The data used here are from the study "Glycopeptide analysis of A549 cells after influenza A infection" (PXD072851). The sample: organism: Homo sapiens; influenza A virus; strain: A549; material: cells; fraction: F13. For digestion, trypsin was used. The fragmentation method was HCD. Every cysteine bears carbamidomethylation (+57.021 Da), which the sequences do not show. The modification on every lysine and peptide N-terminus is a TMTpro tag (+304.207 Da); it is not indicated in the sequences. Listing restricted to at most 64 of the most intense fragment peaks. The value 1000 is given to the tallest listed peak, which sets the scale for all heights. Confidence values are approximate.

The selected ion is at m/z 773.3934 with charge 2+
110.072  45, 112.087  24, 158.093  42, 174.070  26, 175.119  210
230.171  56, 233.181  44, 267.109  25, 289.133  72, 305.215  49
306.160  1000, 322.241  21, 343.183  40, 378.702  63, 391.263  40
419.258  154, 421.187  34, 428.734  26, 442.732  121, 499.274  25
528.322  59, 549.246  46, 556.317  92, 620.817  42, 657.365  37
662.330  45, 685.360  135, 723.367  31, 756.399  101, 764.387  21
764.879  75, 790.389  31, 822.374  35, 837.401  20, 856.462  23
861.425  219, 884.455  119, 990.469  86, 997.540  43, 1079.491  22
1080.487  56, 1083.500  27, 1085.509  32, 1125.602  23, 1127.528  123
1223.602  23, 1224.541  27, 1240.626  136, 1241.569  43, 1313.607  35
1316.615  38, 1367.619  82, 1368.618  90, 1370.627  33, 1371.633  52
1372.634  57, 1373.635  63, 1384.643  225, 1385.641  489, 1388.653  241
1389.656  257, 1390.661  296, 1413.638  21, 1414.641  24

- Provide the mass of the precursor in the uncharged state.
  Using (m/z − 1.00728) × 2, the mass is 1544.772 Da.

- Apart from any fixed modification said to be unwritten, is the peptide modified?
  No.

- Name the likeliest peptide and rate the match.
  NHEAQIQDMR [high, 99%]

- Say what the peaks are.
  175.119 y1 +R
306.160 y2 +M
421.187 y3 +D
549.246 y4 +Q
662.330 y5 +I
790.389 y6 +Q
861.425 y7 +A
990.469 y8 +E
1127.528 y9 +H
419.258 b1 +N
556.317 b2 +H
685.360 b3 +E
756.399 b4 +A
884.455 b5 +Q
442.732 b5 2+
997.540 b6 +I
499.274 b6 2+
1125.602 b7 +Q
1240.626 b8 +D
620.817 b8 2+
158.093 y1-NH3
289.133 y2-NH3
1223.602 b8-NH3
391.263 a1
528.322 a2
657.365 a3
856.462 a5
764.387 p-H2O 2+
764.879 p-NH3 2+
267.109 int. HE
110.072 imm(H)
112.087 imm(R-NH3)
305.215 cleaved tag

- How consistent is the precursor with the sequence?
  The theoretical m/z is 773.3918, which gives an error of +2.1 ppm.

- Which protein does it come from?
  Myosin-10 (MYH10, P35580, Homo sapiens), residues 1189 to 1198.